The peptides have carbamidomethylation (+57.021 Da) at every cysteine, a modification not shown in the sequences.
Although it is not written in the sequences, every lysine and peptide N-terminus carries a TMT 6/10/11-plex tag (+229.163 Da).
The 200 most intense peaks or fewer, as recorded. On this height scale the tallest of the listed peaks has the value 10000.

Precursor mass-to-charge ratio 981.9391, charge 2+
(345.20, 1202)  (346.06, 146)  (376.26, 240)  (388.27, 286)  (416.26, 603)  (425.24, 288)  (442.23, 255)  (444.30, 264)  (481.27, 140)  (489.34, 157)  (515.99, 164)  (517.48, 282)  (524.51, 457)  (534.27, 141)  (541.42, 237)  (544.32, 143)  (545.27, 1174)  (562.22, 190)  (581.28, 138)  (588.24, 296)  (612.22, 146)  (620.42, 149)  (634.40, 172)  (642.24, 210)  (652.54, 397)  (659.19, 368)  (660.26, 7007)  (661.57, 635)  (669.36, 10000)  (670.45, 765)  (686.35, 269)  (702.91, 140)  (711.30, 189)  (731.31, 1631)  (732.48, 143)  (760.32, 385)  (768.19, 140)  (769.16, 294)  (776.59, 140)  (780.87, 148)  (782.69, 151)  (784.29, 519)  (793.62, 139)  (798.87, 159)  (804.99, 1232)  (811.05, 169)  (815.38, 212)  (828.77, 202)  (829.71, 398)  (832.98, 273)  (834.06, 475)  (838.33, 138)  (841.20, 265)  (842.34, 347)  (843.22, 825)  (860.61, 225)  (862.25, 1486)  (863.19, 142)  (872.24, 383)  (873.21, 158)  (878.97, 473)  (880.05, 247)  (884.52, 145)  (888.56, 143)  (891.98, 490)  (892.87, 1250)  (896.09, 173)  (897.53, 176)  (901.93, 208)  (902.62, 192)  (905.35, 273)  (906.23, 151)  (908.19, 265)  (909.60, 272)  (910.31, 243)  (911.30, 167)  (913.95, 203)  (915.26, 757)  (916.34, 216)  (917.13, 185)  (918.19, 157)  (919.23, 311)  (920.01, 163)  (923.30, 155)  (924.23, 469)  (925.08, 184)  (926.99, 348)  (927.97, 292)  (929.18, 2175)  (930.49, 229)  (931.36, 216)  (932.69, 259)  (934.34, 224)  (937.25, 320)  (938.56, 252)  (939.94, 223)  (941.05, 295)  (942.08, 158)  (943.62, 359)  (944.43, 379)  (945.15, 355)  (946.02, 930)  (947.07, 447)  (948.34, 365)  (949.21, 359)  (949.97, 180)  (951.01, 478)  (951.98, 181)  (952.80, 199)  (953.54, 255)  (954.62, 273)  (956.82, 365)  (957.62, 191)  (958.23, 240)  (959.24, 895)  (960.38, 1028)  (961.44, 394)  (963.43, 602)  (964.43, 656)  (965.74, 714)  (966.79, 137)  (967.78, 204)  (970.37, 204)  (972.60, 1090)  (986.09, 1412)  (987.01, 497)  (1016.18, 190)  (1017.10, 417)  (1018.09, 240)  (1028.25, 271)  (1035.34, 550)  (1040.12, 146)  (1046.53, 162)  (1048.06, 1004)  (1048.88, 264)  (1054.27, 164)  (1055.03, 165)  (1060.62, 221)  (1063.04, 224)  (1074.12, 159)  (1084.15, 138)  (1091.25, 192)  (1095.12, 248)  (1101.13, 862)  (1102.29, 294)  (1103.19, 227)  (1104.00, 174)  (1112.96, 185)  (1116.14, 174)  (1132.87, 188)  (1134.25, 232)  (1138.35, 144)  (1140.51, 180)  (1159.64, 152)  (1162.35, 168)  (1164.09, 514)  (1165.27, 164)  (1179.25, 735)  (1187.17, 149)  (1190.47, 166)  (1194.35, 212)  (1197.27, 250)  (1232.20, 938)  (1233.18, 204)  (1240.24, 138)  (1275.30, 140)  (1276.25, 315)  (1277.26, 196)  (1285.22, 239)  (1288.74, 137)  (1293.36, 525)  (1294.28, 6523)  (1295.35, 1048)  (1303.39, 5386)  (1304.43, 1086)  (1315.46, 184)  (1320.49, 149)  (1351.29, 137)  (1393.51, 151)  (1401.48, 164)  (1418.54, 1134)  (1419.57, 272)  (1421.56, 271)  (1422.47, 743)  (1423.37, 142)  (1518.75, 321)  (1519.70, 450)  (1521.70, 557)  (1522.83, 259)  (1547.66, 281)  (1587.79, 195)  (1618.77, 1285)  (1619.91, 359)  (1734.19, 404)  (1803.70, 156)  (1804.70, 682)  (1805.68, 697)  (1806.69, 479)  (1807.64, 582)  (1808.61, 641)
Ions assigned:
m/z 442.23: y4
m/z 669.36: y7 +GAV
m/z 784.29: y8 +D
m/z 915.26: y9 +M
m/z 986.09: y10 +A
m/z 1101.13: y11 +D
m/z 1232.20: y12 +M
m/z 1303.39: y13 +A
m/z 1418.54: y14 +D
m/z 1547.66: y15 +E
m/z 1618.77: y16 +A
m/z 345.20: b1 +D
m/z 416.26: b2 +A
m/z 545.27: b3 +E
m/z 660.26: b4 +D
m/z 731.31: b5 +A
m/z 862.25: b6 +M
m/z 1048.06: b8 +DA
m/z 1179.25: b9 +M
m/z 1294.28: b10 +D
m/z 1422.47: b12 +GA
m/z 642.24: b4-H2O
m/z 959.24: b7-H2O
m/z 960.38: b7-NH3
m/z 388.27: a2
m/z 972.60: p-H2O^2+
m/z 670.45: y7 isotope
m/z 732.48: b5 isotope
m/z 863.19: b6 isotope
m/z 916.34: y9 isotope
m/z 961.44: b7-NH3 isotope
m/z 987.01: y10 isotope
m/z 1048.88: b8 isotope
m/z 1102.29: y11 isotope
m/z 1233.18: y12 isotope
m/z 1295.35: b10 isotope
m/z 1304.43: y13 isotope
m/z 1419.57: y14 isotope
m/z 1423.37: b12 isotope
m/z 1619.91: y16 isotope
Candidates:
* DAEDAMDAMDGAVLD(-h2o)GR: leaning, 80%
Neutral mass: 1961.864 Da

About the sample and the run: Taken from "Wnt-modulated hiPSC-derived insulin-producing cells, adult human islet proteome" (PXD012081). Sample source (organism): Homo sapiens. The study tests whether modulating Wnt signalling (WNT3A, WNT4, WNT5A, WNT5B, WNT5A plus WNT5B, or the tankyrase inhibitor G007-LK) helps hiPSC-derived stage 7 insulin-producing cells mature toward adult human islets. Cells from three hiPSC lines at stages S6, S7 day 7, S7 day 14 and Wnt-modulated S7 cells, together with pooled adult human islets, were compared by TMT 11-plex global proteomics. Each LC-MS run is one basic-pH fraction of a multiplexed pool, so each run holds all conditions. Sample conditions: run type: fraction series; material: hiPSC-derived pancreatic endocrine cells and adult pancreatic islets (mixed in TMT pool); extract: basic pH reversed-phase peptide fraction. Peptides were produced with trypsin as the protease. Instrument: Orbitrap Fusion, CID. Expect fragment mass errors of up to 0.5 m/z.